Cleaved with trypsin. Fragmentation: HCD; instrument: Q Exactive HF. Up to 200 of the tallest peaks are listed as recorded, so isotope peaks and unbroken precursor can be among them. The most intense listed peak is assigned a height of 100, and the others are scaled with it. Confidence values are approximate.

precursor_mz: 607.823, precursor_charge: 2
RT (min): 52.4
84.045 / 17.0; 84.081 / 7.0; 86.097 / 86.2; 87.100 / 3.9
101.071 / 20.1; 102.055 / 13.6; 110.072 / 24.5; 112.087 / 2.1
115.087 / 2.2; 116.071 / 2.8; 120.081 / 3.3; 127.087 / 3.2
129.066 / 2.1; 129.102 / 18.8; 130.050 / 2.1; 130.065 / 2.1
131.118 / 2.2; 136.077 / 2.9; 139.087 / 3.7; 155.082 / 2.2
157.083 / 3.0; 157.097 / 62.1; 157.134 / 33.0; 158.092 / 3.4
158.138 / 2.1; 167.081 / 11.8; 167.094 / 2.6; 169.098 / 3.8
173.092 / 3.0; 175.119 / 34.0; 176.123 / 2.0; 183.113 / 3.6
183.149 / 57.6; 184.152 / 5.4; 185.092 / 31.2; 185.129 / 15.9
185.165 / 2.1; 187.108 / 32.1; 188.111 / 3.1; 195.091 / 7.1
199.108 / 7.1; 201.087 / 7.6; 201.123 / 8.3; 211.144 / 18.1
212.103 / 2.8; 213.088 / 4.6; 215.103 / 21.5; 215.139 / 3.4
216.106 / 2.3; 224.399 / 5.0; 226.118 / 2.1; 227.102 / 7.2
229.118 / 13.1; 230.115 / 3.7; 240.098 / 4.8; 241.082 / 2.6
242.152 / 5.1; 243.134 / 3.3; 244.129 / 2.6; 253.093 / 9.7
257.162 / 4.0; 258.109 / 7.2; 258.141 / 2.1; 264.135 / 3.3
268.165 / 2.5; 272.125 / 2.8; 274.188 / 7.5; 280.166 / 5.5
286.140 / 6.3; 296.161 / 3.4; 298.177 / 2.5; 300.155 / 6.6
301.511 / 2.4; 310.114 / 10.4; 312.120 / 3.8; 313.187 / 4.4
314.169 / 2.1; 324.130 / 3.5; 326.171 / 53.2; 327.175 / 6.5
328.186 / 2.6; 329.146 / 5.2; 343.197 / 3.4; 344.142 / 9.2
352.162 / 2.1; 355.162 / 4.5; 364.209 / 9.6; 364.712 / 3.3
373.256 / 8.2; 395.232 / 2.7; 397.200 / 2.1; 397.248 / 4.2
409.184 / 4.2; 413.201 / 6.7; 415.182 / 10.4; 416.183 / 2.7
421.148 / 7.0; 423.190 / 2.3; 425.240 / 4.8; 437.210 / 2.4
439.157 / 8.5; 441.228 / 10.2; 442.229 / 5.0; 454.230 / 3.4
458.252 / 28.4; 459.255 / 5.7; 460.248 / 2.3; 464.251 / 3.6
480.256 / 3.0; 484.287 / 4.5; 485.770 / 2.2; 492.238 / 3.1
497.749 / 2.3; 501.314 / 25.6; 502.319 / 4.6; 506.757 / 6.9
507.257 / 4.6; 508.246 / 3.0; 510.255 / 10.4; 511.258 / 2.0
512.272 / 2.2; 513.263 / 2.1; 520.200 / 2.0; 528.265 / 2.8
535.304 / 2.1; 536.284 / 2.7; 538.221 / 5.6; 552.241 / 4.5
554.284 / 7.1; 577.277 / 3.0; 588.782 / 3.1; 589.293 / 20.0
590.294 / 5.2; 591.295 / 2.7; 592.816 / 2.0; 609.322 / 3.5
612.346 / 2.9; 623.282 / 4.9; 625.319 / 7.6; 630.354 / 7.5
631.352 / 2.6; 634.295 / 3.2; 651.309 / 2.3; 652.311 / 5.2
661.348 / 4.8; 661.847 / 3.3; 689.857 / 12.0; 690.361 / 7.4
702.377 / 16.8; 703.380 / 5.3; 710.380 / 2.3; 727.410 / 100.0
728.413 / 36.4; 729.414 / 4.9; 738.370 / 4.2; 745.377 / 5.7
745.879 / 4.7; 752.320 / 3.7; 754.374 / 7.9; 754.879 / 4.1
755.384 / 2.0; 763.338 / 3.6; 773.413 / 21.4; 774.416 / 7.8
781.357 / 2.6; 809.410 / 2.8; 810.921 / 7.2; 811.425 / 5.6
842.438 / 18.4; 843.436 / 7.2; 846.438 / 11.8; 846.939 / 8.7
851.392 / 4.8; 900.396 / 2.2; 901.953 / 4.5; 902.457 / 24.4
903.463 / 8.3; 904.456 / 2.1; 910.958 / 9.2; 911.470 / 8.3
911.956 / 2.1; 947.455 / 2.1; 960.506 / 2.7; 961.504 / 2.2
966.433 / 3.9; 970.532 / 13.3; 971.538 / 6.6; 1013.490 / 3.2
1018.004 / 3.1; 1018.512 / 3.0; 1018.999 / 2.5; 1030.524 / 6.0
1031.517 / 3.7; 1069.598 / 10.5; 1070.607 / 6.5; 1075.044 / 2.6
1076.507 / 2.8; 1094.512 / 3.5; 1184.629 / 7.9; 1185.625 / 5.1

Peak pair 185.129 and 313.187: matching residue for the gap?
Spacing 128.058 -> glutamine (Q), residue mass 128.059.

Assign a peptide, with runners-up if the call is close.
ALQEALMPWR - confident

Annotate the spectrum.
175.119 = y1, 458.252 = y3, 589.293 = y4, 702.377 = y5, 773.413 = y6, 902.457 = y7, 1030.524 = y8, 185.129 = b2, 313.187 = b3, 513.263 = b5, 158.092 = y1-NH3, 441.228 = y3-NH3, 1013.490 = y8-NH3, 506.757 = y8-H2O++, 296.161 = b3-NH3, 157.134 = a2, 329.146 = QEA internal, 415.182 = MPW internal, 442.229 = LQEA internal, 528.265 = LMPW internal, 84.045 = E-H2O immonium, 86.097 = L/I immonium, 101.071 = Q immonium, 102.055 = E immonium, 112.087 = R-NH3 immonium, 87.100 = L/I immonium 13C, 158.138 = a2 13C, 176.123 = y1 13C, 416.183 = MPW internal 13C, 459.255 = y3 13C, 507.257 = y8-H2O++ 13C, 590.294 = y4 13C, 591.295 = y4 13C2, 703.380 = y5 13C, 774.416 = y6 13C, 903.463 = y7 13C

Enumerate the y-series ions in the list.
y1, y3, y4, y5, y6, y7 and y8.